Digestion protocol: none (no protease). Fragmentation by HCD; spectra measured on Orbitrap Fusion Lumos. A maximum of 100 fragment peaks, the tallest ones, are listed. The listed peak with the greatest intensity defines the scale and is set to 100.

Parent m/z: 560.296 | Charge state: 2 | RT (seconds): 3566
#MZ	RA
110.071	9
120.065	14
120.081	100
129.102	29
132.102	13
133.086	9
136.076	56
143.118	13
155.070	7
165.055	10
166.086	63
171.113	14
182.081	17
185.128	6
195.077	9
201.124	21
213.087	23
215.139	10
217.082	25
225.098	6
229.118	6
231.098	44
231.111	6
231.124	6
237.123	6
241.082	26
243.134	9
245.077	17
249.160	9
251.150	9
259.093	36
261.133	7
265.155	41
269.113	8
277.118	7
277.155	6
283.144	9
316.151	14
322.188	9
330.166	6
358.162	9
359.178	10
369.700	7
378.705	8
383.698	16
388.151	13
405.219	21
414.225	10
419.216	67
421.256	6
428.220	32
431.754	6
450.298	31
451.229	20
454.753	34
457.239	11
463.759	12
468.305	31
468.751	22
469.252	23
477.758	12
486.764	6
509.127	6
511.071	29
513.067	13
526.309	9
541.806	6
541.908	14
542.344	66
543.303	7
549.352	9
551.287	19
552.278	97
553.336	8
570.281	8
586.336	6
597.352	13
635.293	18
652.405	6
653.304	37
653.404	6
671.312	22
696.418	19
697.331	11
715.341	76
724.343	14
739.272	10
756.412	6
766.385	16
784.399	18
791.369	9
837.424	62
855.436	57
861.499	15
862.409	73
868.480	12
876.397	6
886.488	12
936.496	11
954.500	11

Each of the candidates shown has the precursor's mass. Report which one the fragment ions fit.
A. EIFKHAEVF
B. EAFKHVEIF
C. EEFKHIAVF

Answer: C

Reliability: very high
Fragment matches: 110.071 = immonium H, 120.081 = immonium F, 166.086 = y1, 231.098 = a2, 241.082 = b2-H2O, 259.093 = b2, 265.155 = y2, 383.698 = b6-H2O++, 388.151 = b3-H2O, 419.216 = b7-H2O++, 421.256 = int HIAV, 428.220 = b7++, 468.751 = b8-H2O++, 469.252 = b8-H2O++ iso1, 477.758 = b8++, 486.764 = y8-H2O++, 551.287 = prec-H2O++, 586.336 = y5, 653.304 = b5-H2O, 671.312 = b5, 766.385 = b6-H2O, 784.399 = b6, 837.424 = b7-H2O, 855.436 = b7, 861.499 = y7, 936.496 = b8-H2O, 954.500 = b8
Probable co-eluting peptide: EEFYTERF (2+), giving 322.188 = y2, 451.229 = y3, 552.278 = y4, 715.341 = y5, 862.409 = y6